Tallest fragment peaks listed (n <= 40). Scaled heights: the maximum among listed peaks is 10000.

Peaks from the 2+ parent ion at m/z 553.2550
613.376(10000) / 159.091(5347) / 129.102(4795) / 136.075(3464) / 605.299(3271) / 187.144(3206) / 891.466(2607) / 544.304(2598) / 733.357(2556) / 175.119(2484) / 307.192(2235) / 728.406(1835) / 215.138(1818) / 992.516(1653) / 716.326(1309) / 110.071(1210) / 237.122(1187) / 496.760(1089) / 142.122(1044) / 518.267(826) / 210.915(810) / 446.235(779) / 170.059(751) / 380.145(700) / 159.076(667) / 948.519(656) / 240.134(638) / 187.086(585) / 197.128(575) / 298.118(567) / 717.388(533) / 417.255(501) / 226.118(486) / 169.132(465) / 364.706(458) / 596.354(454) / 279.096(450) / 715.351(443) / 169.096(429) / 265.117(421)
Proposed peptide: DAWQSSQQR (99%)
PTMs: none
Formula: C45H68N16O17
Share of listed intensity explained: 26%
Bonds covered: 4 of 8
Neutral mass: 1104.495 Da
Labelled peaks: {"175.119": "y1 +R", "518.267": "y4 +SQQ", "605.299": "y5 +S", "733.357": "y6 +Q", "715.351": "y6-H2O", "716.326": "y6-NH3", "159.076": "a2", "159.091": "immonium W"}
Likely co-fragmented peptide: ITYDPVNKR (2+), giving b2 215.138, y3 417.255, y5 613.376, y6 728.406, y7 891.466, y8 992.516

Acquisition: The protease used was trypsin. Analysis was carried out on Q Exactive HF.